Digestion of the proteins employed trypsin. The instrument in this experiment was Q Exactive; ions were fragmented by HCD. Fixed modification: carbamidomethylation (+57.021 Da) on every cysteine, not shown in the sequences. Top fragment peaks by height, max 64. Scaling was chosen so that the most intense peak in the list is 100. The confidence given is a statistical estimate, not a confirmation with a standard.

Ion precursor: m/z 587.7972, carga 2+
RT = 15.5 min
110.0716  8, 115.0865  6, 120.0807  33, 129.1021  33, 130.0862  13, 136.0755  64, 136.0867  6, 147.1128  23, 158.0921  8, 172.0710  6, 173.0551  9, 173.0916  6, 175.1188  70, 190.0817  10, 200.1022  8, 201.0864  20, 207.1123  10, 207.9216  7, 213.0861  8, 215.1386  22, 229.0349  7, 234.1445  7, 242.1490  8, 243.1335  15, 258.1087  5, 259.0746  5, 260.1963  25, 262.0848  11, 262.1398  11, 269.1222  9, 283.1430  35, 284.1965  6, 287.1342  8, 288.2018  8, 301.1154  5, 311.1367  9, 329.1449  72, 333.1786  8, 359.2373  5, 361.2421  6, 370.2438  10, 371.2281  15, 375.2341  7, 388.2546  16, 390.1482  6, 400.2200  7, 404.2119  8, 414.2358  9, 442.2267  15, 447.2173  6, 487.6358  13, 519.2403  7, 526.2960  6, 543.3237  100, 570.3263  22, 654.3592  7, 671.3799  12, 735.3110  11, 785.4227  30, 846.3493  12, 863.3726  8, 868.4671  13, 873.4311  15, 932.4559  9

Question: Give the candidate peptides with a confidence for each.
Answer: LEM(+15.99)NQPASIR
Probability correct: 99%
Runners-up: n/a

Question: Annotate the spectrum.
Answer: 175.12 is y1, 288.20 is y2, 375.23 is y3, 543.32 is y5, 671.38 is y6, 785.42 is y7, 932.46 is y8, 243.13 is b2, 158.09 is y1-NH3, 526.30 is y5-NH3, 654.36 is y6-NH3, 215.14 is a2

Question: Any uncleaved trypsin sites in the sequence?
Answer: No missed cleavages.

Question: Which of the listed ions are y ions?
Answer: y1, y2, y3, y5, y6, y7 and y8.

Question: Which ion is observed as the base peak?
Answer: That's y5 at m/z 543.3237, in other words the last 5 residues (PASIR), charge 1+.

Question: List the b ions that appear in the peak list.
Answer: b2.